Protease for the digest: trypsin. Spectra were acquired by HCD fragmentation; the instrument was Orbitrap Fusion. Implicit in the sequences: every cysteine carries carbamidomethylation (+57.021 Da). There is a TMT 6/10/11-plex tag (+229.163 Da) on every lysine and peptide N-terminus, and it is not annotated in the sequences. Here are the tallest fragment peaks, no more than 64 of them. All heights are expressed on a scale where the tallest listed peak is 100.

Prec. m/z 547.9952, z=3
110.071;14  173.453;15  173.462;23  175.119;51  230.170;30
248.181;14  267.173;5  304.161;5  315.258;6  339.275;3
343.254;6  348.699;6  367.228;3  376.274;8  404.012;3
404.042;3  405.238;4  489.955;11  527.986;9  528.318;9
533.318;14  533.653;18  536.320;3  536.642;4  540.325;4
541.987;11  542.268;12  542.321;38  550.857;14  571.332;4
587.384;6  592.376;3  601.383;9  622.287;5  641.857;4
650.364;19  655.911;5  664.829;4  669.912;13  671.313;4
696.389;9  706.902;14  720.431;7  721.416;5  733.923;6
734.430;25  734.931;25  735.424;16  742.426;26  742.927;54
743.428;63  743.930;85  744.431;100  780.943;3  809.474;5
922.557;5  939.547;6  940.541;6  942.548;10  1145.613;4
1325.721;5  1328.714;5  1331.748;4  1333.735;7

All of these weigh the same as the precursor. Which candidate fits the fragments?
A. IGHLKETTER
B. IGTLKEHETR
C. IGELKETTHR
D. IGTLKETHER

D
b and y ion matches: 6 for A, 8 for B, 4 for C and 11 for D.

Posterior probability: 99%
Identified fragments:
mz,ion
110.071,immonium H
175.119,y1
230.170,whole tag
304.161,y2
315.258,a1
343.254,b1
541.987,precursor-H2O 3+
542.268,y4
542.321,precursor-NH3 3+
550.857,b6 2+
571.332,y7 2+
592.376,b7-H2O 2+
601.383,b7 2+
641.857,y9-NH3 2+
650.364,y9 2+
669.912,b8 2+
671.313,y5
734.430,b9 2+
734.931,b9 2+ M+1